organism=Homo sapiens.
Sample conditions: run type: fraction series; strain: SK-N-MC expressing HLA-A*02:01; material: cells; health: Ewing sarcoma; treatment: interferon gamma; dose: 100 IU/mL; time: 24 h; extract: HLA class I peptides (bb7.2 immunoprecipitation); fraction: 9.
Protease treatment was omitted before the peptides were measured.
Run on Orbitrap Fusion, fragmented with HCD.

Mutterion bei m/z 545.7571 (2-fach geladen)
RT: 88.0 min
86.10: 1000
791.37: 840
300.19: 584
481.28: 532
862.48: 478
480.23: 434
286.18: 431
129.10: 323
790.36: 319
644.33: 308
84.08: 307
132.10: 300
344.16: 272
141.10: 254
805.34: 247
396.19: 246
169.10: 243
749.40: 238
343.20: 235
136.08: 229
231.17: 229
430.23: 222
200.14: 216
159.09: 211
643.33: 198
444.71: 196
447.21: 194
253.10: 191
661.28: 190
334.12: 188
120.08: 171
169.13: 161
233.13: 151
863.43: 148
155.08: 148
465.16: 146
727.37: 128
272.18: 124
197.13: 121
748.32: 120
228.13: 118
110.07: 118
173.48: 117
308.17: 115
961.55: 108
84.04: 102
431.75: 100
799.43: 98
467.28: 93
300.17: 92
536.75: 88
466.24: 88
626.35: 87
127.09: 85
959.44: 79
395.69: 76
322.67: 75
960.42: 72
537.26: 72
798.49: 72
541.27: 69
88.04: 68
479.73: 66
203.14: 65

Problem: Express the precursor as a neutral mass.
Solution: 1089.500 Da, found by subtracting 1.00728 from the m/z and multiplying the difference by 2.

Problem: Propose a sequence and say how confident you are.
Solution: WM[+15.9949]MPVSGPGL (fairly confident, 95%); WMM[+15.9949]PVSGPGL (doubtful, 5%)
The peaks do not settle the modification site.

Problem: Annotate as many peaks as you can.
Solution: 132.10 = y1 | 286.18 = y3 | 343.20 = y4 | 430.23 = y5 | 626.35 = y7 | 334.12 = b2 | 465.16 = b3 | 661.28 = b5 | 748.32 = b6 | 805.34 = b7 | 536.75 = precursor-H2O++ | 86.10 = imm L/I | 159.09 = imm W

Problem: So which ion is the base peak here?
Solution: m/z 86.10 represents imm L/I, namely the immonium ion of leucine or isoleucine.

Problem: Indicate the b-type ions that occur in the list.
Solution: b2, b3, b5, b6 and b7.

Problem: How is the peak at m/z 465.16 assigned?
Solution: The peak at m/z 465.16 is b3: the first 3 residues (WMM), charge 1+.